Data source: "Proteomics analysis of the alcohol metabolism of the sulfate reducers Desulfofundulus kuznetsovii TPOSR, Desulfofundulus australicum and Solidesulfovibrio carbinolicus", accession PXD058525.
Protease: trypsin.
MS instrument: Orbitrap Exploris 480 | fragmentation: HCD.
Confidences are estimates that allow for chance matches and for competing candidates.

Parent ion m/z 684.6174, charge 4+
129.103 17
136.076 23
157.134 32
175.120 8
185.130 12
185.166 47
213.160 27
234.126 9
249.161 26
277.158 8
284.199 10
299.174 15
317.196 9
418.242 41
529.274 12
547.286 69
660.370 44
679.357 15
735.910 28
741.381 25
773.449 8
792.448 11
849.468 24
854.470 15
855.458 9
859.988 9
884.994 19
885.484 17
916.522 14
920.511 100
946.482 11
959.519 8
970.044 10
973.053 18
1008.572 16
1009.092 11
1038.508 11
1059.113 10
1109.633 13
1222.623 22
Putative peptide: AINFFDTKADVPKDTLDALLETAAR [probable]
Modifications: none
Molecular formula: C122H195N31O40
Precursor error: +8.3 ppm
Share of listed intensity explained: 36%
Observed mass: 2734.440 Da
Order not shown by the fragments: A1-I2, F4-V11, P12-L16
Annotation:
- 157.134: a2
- 175.120: y1
- 185.130: b2
- 299.174: b3
- 317.196: y3
- 418.242: y4
- 529.274: y5-H2O
- 547.286: y5
- 660.370: y6
- 773.449: y7
- 855.458: y16-H2O++
- 946.482: b17++
- 959.519: y9
- 1222.623: b11